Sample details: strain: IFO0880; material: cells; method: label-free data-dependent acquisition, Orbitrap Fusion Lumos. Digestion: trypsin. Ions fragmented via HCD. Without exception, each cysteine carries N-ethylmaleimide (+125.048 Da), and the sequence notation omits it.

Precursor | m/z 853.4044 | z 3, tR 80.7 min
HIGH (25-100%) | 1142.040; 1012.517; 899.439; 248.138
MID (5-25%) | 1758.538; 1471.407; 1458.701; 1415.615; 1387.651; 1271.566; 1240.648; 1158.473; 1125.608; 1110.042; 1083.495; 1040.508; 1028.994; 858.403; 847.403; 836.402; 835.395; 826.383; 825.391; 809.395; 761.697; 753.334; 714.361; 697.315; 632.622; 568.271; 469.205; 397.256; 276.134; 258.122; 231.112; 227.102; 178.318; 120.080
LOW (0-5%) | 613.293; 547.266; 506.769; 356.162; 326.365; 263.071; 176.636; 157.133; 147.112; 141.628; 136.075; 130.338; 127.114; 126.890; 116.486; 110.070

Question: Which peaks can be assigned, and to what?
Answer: 147.11 = y1 +K, 397.26 = y3 +HI, 714.36 = y6 +MDA, 899.44 = y8 +GQ, 1012.52 = y9 +L, 506.77 = y9++, 1125.61 = y10 +I, 1240.65 = y11 +D, 1387.65 = y12 +M[Oxidation], 1458.70 = y13 +A, 858.40 = y15++ +EQ, 1028.99 = y19++, 1142.04 = y21++ +PE, 761.70 = y21+++, 276.13 = b2 +QF, 1110.04 = y21-CH4SO++, 258.12 = b2-H2O, 356.16 = b3-NH3, 825.39 = b8-H2O, 826.38 = b8-NH3, 248.14 = a2, 847.40 = parent-H2O+++, 227.10 = PE internal, 263.07 = M[Oxidation]D internal, 469.21 = PEGAN internal, 568.27 = PEGANV internal, 110.07 = imm H, 120.08 = imm F

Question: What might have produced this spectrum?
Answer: QFPEGANVEQAM[Oxidation]DILGQMDAHIK
Posterior probability: 0.99